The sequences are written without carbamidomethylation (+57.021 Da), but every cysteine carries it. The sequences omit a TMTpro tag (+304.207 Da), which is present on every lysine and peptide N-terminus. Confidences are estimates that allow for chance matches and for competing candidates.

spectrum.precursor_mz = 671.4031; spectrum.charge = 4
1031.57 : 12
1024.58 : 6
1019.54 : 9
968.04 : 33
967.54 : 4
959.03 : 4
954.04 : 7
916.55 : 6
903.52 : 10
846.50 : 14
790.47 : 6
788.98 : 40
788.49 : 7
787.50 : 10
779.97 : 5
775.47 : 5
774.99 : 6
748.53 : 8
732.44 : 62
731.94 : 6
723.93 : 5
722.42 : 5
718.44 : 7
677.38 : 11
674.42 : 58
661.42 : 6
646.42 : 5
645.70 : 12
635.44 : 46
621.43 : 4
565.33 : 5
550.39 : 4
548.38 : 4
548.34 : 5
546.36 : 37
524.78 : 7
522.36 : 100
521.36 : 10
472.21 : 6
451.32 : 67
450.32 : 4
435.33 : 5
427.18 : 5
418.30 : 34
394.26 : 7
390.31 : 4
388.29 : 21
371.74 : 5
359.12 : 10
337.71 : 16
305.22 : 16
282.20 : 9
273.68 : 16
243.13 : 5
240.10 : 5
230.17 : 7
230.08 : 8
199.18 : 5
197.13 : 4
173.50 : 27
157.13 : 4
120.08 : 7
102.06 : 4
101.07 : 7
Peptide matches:
  LQQLEDKLN(+0.98)NELLAK [fairly high, 90%]
  LQQLEDKLNN(+0.98)ELLAK [very low, 10%]
Localization is not certain.
Mods: deamidation on N9 | Calculated mass: 2681.5785 Da | Precursor error: +1.8 ppm | Bonds covered: 14 of 14 | Protein's organism: Bos taurus | Precursor neutral mass: 2681.583 Da | Residues whose order the peaks leave open: none
Peak identities (top candidate):
451.32	y1+
522.36	y2+
635.44	y3+
748.53	y4+
418.30	b1+
546.36	b2+
674.42	b3+
787.50	b4+
916.55	b5+
1031.57	b6+
732.44	b7++
788.98	b8++
846.50	b9++
903.52	b10++
968.04	b11++
1024.58	b12++
723.93	b7-NH3++
779.97	b8-H2O++
959.03	b11-H2O++
390.31	a1+
646.42	a3+
230.08	internal N(+0.98)N
243.13	internal LE
359.12	internal N(+0.98)NE
472.21	internal LN(+0.98)NE
548.34	internal DK
661.42	internal DKL
677.38	internal EDK
775.47	internal KLN(+0.98)N
790.47	internal LEDK
101.07	imm Q
102.06	imm E
305.22	cleaved tag

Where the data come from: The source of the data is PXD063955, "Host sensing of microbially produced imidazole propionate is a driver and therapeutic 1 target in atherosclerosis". Species: Mus musculus. Digestion was done with trypsin. Fragment spectra were generated by HCD and measured on Orbitrap Fusion.